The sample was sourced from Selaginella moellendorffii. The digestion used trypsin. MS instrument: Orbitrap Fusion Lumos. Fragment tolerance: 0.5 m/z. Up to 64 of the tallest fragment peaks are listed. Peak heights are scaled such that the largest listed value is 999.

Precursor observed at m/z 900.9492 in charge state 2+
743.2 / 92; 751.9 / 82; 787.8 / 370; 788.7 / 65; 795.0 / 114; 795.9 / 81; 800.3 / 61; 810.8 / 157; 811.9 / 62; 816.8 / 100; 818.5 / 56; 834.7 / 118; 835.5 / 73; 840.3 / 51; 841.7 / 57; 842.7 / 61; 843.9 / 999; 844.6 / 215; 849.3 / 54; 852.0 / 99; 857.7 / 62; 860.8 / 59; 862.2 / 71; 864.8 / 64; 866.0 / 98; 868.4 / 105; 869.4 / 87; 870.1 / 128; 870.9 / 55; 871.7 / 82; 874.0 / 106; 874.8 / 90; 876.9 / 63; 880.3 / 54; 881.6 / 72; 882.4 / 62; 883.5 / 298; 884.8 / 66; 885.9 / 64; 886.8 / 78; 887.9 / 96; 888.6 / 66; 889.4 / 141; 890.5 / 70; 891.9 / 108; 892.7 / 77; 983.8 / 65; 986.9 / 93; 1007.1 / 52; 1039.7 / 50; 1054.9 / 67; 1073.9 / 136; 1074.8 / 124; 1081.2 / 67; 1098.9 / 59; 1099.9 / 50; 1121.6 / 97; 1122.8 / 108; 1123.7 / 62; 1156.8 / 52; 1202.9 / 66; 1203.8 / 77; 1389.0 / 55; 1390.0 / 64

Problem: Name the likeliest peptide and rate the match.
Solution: DPSLWESPNLFKPDR
Confidence: almost certain

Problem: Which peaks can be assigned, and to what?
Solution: y14++ = 843.9, y9 = 1073.9, y13++ = 795.0, b10-NH3 = 1122.8, b10-H2O = 1121.6, y8 = 986.9, y7-H2O = 871.7, y12++ = 751.9, y10 = 1202.9, b10-NH3 M+1 = 1123.7, y11 = 1389.0

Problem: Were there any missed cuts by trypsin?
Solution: Missed cleavages: none.

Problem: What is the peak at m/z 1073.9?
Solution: The peak at m/z 1073.9 is y9: the last 9 residues (SPNLFKPDR), charge 1+.